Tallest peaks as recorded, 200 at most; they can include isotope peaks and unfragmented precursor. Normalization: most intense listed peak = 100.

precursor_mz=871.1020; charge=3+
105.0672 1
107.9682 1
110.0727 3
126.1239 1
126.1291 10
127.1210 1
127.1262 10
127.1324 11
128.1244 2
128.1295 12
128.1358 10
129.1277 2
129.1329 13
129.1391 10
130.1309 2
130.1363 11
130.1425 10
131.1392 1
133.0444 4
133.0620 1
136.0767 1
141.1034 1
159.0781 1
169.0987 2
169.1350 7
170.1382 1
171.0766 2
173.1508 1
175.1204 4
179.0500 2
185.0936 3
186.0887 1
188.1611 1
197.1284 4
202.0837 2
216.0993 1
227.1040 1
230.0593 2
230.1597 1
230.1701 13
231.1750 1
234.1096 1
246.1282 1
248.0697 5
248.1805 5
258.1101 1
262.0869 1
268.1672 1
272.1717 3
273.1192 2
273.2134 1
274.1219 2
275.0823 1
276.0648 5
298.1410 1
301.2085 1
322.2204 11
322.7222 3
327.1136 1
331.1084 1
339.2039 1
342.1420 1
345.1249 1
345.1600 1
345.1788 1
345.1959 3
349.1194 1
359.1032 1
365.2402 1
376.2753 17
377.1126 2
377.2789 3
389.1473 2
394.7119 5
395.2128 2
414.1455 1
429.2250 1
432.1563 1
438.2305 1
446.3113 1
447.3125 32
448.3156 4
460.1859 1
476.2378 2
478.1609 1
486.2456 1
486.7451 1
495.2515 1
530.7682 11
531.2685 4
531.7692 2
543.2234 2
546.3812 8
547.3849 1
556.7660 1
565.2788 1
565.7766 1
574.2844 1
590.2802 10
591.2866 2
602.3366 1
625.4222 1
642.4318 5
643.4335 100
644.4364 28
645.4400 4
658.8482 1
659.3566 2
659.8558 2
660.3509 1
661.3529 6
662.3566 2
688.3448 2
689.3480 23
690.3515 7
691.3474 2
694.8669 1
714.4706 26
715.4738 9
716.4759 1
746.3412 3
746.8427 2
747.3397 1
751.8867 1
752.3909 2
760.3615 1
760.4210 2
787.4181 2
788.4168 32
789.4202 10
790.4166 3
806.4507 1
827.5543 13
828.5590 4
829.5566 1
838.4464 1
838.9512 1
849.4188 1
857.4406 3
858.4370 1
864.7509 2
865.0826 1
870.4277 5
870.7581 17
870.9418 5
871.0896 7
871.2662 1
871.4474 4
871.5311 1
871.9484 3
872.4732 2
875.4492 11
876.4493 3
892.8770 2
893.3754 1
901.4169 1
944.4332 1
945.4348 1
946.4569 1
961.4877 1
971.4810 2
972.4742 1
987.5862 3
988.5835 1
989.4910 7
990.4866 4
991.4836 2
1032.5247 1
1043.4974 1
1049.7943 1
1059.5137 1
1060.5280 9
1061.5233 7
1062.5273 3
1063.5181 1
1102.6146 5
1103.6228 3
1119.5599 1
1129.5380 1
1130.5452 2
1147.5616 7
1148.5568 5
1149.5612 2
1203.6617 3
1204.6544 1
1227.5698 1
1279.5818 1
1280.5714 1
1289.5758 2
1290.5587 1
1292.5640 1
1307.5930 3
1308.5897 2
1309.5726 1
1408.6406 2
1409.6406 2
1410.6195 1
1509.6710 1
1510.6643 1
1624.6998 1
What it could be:
1. [TMT6plex]-DMNVVSNASC[Carbamidomethyl]TTN[Deamidated]C[Carbamidomethyl]LAPVAK[TMT6plex] [good]
Mods: a TMT 6/10/11-plex tag on the N-terminus, carbamidomethylation on C10, deamidation on N13, carbamidomethylation on C14 and a TMT 6/10/11-plex tag on K20 | Chemical formula: C102[13C]8H185N27[15N]2O37S3 | Precursor mass error: -0.6 ppm | Measured neutral mass: 2610.284 Da | Order not shown by the fragments: none
Fragment assignments: 126.1239 reporter ion, 126.1291 reporter ion, 127.1210 reporter ion, 127.1262 reporter ion, 127.1324 reporter ion, 128.1244 reporter ion, 128.1295 reporter ion, 128.1358 reporter ion, 129.1277 reporter ion, 129.1329 reporter ion, 129.1391 reporter ion, 130.1309 reporter ion, 130.1363 reporter ion, 130.1425 reporter ion, 131.1392 reporter ion, 133.0444 immonium C(cam), 141.1034 AP-CO internal, 159.0781 AS internal, 169.0987 AP internal, 169.1350 PV-CO internal, 170.1382 PV-CO internal 13C, 186.0887 NA internal, 197.1284 PV internal, 202.0837 SN internal, 230.0593 SC[Carbamidomethyl]-H2O internal, 230.1701 cleaved tag, 231.1750 cleaved tag 13C, 246.1282 C[Carbamidomethyl]L-CO internal, 248.0697 SC[Carbamidomethyl] internal, 262.0869 C[Carbamidomethyl]T internal, 268.1672 APV internal, 273.1192 SNA internal, 274.1219 C[Carbamidomethyl]L internal, 276.0648 N[Deamidated]C[Carbamidomethyl] internal, 322.2204 y4^2, 322.7222 y4^2 13C, 331.1084 SC[Carbamidomethyl]T-H2O internal, 339.2039 APVA internal, 345.1600 MNV internal, 345.1959 b1, 349.1194 SC[Carbamidomethyl]T internal, 359.1032 TN[Deamidated]C[Carbamidomethyl]-H2O internal, 376.2753 y1, 377.1126 TN[Deamidated]C[Carbamidomethyl] internal, 377.2789 y1 13C, 389.1473 N[Deamidated]C[Carbamidomethyl]L internal, 447.3125 y2, 448.3156 y2 13C, 460.1859 N[Deamidated]C[Carbamidomethyl]LA internal, 476.2378 b2, 478.1609 C[Carbamidomethyl]TTN[Deamidated] internal, 546.3812 y3, 547.3849 y3 13C, 590.2802 b3, 591.2866 b3 13C, 602.3366 y9^2, 625.4222 y4-H2O, 643.4335 y4, 644.4364 y4 13C, 645.4400 y4 13C2, 661.3529 a4, 662.3566 a4 13C, 689.3480 b4, 690.3515 b4 13C, 714.4706 y5, 715.4738 y5 13C, 716.4759 y5 13C2, 760.4210 a5, 788.4168 b5, 789.4202 b5 13C, 790.4166 b5 13C2, 827.5543 y6, 828.5590 y6 13C, 829.5566 y6 13C2, 857.4406 b6-H2O, 858.4370 b6-H2O 13C, 875.4492 b6, 876.4493 b6 13C, 971.4810 b7-H2O, 987.5862 y7, 988.5835 y7 13C, 989.4910 b7, 990.4866 b7 13C, 991.4836 b7 13C2, 1043.4974 b8-NH3, 1060.5280 b8, 1061.5233 b8 13C, 1062.5273 b8 13C2, 1102.6146 y8, 1103.6228 y8 13C, 1119.5599 a9, 1147.5616 b9, 1148.5568 b9 13C, 1149.5612 b9 13C2, 1203.6617 y9, 1289.5758 b10-H2O, 1290.5587 b10-NH3, 1307.5930 b10, 1308.5897 b10 13C, 1408.6406 b11, 1409.6406 b11 13C, 1624.6998 b13

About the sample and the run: The analysed material came from Eriocheir sinensis. Recorded for this sample: material: androgenic gland. Protease: trypsin. Recorded with HCD fragmentation (instrument: Q Exactive HF).